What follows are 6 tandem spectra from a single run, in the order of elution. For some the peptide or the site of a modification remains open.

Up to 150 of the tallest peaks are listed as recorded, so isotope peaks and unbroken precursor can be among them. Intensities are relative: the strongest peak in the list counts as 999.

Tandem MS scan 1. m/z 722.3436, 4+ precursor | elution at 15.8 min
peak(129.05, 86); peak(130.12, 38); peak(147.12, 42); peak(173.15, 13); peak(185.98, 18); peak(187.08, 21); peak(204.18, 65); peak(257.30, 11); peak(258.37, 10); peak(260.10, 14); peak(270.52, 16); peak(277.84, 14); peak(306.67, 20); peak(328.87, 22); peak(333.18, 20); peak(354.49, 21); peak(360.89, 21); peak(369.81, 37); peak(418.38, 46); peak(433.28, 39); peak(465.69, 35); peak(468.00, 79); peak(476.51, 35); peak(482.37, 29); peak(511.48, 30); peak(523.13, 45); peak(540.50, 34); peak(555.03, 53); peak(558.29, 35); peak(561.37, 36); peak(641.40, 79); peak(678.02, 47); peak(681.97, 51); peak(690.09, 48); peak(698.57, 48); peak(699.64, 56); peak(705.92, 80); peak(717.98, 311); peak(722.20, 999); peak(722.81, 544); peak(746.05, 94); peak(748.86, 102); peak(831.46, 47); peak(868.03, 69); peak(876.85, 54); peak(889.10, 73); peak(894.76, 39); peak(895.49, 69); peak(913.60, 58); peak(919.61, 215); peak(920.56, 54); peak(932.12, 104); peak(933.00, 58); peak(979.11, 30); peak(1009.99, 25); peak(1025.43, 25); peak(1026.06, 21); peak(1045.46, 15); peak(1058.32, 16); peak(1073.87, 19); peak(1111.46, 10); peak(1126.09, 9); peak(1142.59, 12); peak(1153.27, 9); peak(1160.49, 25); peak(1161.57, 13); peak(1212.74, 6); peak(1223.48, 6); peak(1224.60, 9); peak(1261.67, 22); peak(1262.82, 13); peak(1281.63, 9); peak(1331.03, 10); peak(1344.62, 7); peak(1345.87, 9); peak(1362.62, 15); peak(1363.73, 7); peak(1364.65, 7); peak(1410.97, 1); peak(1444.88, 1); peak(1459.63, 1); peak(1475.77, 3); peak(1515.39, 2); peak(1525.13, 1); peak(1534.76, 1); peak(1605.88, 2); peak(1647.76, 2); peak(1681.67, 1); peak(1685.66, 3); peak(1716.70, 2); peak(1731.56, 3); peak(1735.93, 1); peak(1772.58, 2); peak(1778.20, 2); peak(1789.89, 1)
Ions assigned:
147.12	y1 +K
204.18	y2 +G
333.18	y3 +E
558.29	y5 +PQ
1045.46	y9
523.13	y9++
1160.49	y10 +D
1261.67	y11 +T
1362.62	y12 +T
1475.77	y13 +L
1647.76	y15 +DG
868.03	y16++ +S
1025.43	y18++ +PW(+31.99)
1073.87	y19++ +P
1153.27	y21++ +GT
1281.63	y23++ +TR
468.00	b9++
678.02	b12++ +W(+31.99)SD
979.11	b18++
895.49	b24+++
185.98	y2-H2O
187.08	y2-NH3
1142.59	y10-H2O
1344.62	y12-H2O
129.05	a1 or y1-H2O
717.98	precursor-H2O++++
1161.57	y10 M+1
1262.82	y11 M+1
1363.73	y12 M+1
Shortlist:
1. RAPTRGTPPW(+31.99)SDGLTTDDSERPQEGK (fairly confident, 85%)
Precursor error: -3.0 ppm; Source protein: Rab-like protein 6 (Rabl6, Q5U3K5); Position in protein: 520-545

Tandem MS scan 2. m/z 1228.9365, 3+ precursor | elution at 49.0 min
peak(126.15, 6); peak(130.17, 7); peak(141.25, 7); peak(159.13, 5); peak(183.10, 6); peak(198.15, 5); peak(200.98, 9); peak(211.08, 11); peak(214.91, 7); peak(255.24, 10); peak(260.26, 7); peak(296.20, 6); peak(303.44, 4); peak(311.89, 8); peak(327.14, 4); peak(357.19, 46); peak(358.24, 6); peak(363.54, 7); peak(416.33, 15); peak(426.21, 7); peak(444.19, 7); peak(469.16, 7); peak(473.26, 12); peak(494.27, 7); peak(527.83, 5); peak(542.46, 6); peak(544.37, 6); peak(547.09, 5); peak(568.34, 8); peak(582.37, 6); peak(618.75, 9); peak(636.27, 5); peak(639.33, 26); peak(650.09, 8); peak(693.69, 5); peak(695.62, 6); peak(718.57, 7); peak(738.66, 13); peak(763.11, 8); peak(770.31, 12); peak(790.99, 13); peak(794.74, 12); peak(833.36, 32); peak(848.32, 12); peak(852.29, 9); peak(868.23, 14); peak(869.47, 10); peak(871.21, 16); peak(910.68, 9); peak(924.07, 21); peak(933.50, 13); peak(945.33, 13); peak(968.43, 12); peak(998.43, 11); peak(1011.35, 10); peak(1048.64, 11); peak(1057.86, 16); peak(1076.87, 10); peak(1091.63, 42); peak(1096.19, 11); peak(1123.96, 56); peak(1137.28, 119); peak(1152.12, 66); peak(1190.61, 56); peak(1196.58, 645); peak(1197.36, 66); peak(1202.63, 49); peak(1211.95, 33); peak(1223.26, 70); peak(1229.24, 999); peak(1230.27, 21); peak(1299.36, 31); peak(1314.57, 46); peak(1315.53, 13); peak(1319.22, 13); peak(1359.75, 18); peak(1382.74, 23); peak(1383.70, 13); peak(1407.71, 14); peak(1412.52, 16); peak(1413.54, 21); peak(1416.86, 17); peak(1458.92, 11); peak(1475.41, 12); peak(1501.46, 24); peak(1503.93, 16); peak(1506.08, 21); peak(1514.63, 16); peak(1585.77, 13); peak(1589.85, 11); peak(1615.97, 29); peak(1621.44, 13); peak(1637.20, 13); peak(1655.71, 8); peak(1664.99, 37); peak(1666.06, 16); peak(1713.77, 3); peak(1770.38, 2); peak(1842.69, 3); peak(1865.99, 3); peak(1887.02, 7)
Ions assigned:
357.19	y3 +PIK
1382.74	y14
868.23	y18++
1137.28	y23++
1123.96	y34+++
1412.52	b14
1152.12	b23++
1501.46	y30-H3PO4++
1314.57	b14-H3PO4
1202.63	b25-H3PO4++
1359.75	b28-H3PO4++
1615.97	b34-H3PO4++
1196.58	precursor-H3PO4+++
1223.26	precursor-H2O+++
358.24	y3 M+1
1315.53	b14-H3PO4 M+1
1383.70	y14 M+1
Shortlist:
1. SLDGAAAAESTDRS(+79.97)PRPTSAPAIAQSQVTEGPGAPIK (leaning, 75%)
2. SLDGAAAAES(+79.97)TDRSPRPTSAPAIAQSQVTEGPGAPIK (doubtful, 10%)
3. SLDGAAAAEST(+79.97)DRSPRPTSAPAIAQSQVTEGPGAPIK (doubtful, 5%)
Source protein: Protein 4.1 (Epb41, P48193); Position in protein: 543-579

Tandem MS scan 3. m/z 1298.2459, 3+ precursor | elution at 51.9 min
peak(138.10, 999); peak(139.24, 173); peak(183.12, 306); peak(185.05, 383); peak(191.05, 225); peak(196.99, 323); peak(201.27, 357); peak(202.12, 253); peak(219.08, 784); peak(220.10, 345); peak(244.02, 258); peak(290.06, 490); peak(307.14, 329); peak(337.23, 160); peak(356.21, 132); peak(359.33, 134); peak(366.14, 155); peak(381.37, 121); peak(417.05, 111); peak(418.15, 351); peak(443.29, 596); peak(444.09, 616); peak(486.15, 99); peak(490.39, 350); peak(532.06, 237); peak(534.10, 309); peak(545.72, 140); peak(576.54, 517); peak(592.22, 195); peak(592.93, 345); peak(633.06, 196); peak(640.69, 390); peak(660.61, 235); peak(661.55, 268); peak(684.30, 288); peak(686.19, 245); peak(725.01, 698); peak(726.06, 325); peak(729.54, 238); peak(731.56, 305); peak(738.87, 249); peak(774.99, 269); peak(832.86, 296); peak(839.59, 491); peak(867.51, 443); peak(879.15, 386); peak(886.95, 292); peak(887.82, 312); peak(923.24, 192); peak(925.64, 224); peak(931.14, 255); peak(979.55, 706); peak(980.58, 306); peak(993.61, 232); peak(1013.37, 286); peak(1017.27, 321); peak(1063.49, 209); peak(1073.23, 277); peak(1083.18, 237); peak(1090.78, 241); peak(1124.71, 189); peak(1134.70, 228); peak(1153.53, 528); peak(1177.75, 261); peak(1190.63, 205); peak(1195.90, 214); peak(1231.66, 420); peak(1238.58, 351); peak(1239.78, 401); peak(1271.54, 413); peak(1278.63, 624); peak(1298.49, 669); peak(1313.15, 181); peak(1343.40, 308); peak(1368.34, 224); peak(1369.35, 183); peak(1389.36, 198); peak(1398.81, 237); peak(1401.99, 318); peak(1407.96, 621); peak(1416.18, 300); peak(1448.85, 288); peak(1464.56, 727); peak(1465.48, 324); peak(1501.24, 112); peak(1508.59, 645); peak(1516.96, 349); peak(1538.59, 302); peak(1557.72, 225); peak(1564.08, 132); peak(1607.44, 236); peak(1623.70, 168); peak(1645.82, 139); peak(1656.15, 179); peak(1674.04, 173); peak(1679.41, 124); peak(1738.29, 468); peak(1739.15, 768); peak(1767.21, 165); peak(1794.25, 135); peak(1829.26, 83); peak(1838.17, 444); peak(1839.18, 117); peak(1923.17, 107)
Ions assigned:
443.29	y4
979.55	y9
490.39	y9++
576.54	y11++ +AT
1448.85	y14 +PAQ(+0.98)
725.01	y14++
1923.17	y18
1343.40	y25++
1407.96	y26++ +E
1464.56	y27++ +L
1508.59	y28++ +S
1674.04	y31++ +DSE
1738.29	y32++ +E
219.08	b2 +AM(+15.99)
290.06	b3 +A
418.15	b4 +Q
1538.59	b14
1271.54	b23++
191.05	a2
1134.70	y21++ or y11-NH3
1607.44	y30-H2O++ or b15-H2O
1838.17	b34++ or y34++
980.58	y9 M+1
Shortlist:
1. AM(+15.99)AQEDSESLEEDSSSEEEDETPAQ(+0.98)ATPLGRLPQAK (tentative, 60%)
2. AM(+15.99)AQEDSESLEEDSSSEEEDETPAQATPLGRLPQAK via the M+1 peak (doubtful, 35%)
Source protein: Treacle protein (Tcof1, O08784); Position in protein: 656-691

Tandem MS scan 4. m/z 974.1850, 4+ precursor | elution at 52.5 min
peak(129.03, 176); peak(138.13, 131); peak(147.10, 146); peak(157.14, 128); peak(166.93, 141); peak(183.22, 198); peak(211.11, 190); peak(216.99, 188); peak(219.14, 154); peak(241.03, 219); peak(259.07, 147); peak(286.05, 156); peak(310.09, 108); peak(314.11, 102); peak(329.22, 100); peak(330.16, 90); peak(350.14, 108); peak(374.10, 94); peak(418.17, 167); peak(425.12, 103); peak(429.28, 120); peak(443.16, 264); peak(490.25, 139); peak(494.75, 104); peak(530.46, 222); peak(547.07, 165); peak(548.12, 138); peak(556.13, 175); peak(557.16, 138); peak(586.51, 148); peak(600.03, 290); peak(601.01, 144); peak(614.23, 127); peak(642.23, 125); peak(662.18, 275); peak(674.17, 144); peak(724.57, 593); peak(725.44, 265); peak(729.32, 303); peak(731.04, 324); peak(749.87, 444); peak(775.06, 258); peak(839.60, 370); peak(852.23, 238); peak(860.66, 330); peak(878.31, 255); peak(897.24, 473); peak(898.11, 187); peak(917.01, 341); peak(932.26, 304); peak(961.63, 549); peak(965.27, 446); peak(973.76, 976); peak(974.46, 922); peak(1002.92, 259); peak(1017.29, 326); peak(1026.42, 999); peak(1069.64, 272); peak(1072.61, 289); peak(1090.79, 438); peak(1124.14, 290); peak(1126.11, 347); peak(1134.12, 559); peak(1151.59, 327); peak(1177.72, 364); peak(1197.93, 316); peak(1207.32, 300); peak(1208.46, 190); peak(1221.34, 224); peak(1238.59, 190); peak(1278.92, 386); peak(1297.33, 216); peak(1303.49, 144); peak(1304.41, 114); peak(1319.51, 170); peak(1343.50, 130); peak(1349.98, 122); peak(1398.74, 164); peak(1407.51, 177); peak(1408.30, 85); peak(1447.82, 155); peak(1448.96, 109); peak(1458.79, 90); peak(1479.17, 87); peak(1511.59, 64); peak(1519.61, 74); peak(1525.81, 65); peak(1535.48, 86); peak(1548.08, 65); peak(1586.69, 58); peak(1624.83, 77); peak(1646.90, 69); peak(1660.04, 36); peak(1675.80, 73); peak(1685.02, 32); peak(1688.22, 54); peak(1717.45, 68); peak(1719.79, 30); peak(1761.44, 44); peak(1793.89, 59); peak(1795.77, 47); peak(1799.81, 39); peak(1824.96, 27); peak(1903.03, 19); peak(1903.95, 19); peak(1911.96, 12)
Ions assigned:
147.10	y1 +K
443.16	y4 +PQA
556.13	y5 +L
490.25	y9++
1151.59	y11 +AT
1447.82	y14 +PAQ
724.57	y14++
775.06	y15++ +T
839.60	y16++ +E
897.24	y17++ +D
961.63	y18++ +E
1026.42	y19++ +E
1090.79	y20++ +E
1134.12	y21++ +S
1177.72	y22++ +S
1221.34	y23++ +S
1278.92	y24++ +D
1343.50	y25++ +E
1407.51	y26++ +E
219.14	b2 +AM(+15.99)
418.17	b4 +AQ
547.07	b5 +E
662.18	b6 +D
878.31	b8 +SE
965.27	b9 +S
1207.32	b11 +LE
129.03	y1-H2O
425.12	y4-H2O
1398.74	y26-H2O++
1319.51	b12-NH3
1208.46	b11 M+1
1448.96	y14 M+1
Shortlist:
1. AM(+15.99)AQEDSESLEEDSSSEEEDETPAQATPLGRLPQAK via the M+2 peak (confident, 98%)
Source protein: Treacle protein (Tcof1, O08784); Position in protein: 656-691

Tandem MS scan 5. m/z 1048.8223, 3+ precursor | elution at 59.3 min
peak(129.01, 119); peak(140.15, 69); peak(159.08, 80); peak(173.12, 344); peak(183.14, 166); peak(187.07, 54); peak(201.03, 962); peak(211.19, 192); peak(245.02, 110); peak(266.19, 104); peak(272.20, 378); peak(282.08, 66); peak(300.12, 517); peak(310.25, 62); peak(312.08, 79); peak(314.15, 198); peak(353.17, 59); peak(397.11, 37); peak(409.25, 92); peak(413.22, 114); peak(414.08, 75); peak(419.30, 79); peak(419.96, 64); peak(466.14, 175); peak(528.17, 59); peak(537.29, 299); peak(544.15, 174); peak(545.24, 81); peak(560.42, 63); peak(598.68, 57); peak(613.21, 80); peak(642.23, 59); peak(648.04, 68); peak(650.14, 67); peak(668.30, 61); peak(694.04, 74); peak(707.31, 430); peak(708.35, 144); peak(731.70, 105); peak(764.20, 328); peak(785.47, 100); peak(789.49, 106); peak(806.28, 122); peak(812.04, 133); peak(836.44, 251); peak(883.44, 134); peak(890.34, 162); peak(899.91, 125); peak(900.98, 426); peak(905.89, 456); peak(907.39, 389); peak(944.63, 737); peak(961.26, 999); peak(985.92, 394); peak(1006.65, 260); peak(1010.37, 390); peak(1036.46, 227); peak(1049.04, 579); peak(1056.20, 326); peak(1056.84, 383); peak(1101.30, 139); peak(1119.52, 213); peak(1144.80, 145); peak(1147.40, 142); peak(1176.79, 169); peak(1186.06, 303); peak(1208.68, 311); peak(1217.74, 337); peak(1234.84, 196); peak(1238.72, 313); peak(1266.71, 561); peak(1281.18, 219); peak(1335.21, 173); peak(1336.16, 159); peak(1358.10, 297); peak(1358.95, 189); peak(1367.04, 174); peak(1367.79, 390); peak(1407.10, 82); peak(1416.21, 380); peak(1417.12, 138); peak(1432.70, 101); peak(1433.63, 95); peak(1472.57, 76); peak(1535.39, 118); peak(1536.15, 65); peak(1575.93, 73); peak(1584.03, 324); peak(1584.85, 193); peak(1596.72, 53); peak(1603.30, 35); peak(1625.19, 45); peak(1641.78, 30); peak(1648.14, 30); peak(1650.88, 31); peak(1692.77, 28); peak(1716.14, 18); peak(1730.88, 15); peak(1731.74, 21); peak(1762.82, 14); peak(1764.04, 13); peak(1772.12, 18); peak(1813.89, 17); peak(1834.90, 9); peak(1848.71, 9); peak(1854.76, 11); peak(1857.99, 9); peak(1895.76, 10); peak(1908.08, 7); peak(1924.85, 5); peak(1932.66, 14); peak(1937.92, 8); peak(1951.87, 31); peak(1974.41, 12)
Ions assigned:
272.20	y2 +PR
409.25	y3 +H
466.14	y4 +G
537.29	y5 +A
707.31	y7 +GL
836.44	y8 +E
907.39	y9 +A
1036.46	y10 +E
1144.80	y21++
1266.71	y23++ +PM(+15.99)
1367.79	y25++ +SD
1416.21	y26++ +P
944.63	y26+++
1472.57	y27++ +L
201.03	b2 +SL
314.15	b3 +L
613.21	b6 +PSD
642.23	b12++
1596.72	b15 +ISL
1119.52	b20++
890.34	y9-NH3
1147.40	y11-H2O
1731.74	y16-NH3
1367.04	y26-H3PO4++
1407.10	y26-H2O++
173.12	a2
1951.87	a18
1217.74	y23-H3PO4++ or y22++
708.35	y7 M+1
Shortlist:
1. SLLPSDPM(+15.99)PSKNISLSS(+79.97)EEEAEGLAGHPR (tentative, 55%)
2. SLLPSDPM(+15.99)PSKNISLS(+79.97)SEEEAEGLAGHPR (doubtful, 25%)
3. SLLPSDPM(+15.99)PSKNIS(+79.97)LSSEEEAEGLAGHPR (doubtful, 10%)
Source protein: Rab-like protein 6 (Rabl6, Q5U3K5); Position in protein: 467-495

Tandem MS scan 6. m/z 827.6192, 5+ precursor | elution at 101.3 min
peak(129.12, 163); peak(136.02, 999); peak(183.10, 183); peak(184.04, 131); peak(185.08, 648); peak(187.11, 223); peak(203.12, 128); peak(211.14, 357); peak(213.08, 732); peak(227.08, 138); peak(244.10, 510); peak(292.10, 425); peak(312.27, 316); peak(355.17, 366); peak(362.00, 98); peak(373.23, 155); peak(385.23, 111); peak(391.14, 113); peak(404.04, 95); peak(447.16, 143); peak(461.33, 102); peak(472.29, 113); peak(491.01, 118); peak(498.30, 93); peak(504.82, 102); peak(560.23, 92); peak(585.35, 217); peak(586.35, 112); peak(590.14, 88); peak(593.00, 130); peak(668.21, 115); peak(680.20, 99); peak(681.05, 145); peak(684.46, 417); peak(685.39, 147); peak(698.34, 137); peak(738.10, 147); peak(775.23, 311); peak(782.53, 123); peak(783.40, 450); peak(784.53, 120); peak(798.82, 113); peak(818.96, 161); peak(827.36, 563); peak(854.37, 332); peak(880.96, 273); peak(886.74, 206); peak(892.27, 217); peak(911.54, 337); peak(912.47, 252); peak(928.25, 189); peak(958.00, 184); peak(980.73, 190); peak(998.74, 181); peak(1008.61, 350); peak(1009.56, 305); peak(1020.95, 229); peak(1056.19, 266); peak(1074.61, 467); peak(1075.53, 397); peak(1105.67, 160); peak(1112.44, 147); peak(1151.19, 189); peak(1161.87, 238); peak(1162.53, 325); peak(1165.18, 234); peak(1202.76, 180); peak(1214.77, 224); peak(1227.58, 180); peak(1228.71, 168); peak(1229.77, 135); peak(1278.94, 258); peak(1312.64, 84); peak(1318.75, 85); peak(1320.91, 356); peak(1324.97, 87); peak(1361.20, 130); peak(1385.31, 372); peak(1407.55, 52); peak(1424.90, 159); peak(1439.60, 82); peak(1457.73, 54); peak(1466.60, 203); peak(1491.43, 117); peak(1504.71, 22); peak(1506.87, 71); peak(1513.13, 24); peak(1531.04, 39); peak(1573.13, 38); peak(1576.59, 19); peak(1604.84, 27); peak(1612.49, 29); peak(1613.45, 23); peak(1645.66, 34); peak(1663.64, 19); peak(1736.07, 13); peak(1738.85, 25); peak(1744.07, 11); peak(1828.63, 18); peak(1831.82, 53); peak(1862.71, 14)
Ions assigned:
244.10	y2 +PK
373.23	y3 +E
187.11	y3++
472.29	y4 +V
585.35	y5 +L
684.46	y6 +V
783.40	y7 +V
911.54	y8 +Q
1074.61	y9 +Y
1202.76	y10 +Q
1278.94	y21++
213.08	b2 +VL
312.27	b3 +V
1008.61	b9
504.82	b9++
1162.53	b19++
1320.91	b22++ +MAD
1385.31	b23++ +Q
1466.60	b24++ +Y
1531.04	b25++ +Q
1020.95	b25+++
1612.49	b26++ +Y
1151.19	b28+++ +QV
1831.82	b30++ +VL
129.12	y1-H2O
227.08	y2-NH3
854.37	b8-NH3
1457.73	b24-H2O++
185.08	a2
136.02	immonium Y
586.35	y5 M+1
685.39	y6 M+1
784.53	y7 M+1
912.47	y8 M+1
1075.53	y9 M+1
Shortlist:
1. VLVLDDTN(+0.98)HERERLDQLFEMADQYQYQVVLVEPK (tentative, 40%)
2. VLVLDDTNHERERLDQLFEMADQYQYQVVLVEPK via the M+1 peak (doubtful, 20%)
3. VLVLDDTNHERERLDQLFEMADQ(+0.98)YQYQVVLVEPK (doubtful, 20%)
4. VLVLDDTNHERERLDQ(+0.98)LFEMADQYQYQVVLVEPK (doubtful, 10%)
Source protein: 2',3'-cyclic-nucleotide 3'-phosphodiesterase (Cnp, P16330); Position in protein: 117-150

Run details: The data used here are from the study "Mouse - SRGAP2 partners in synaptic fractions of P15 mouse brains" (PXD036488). Derived from Mus musculus. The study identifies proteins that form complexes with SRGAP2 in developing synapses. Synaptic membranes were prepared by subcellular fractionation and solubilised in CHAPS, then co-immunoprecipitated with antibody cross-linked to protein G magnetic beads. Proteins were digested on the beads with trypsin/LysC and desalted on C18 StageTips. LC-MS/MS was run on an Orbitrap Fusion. Proteolytic enzyme: trypsin. The spectra come from Orbitrap Fusion, and fragmentation was by HCD. Fragment masses are of low resolution, good to about 0.5 m/z.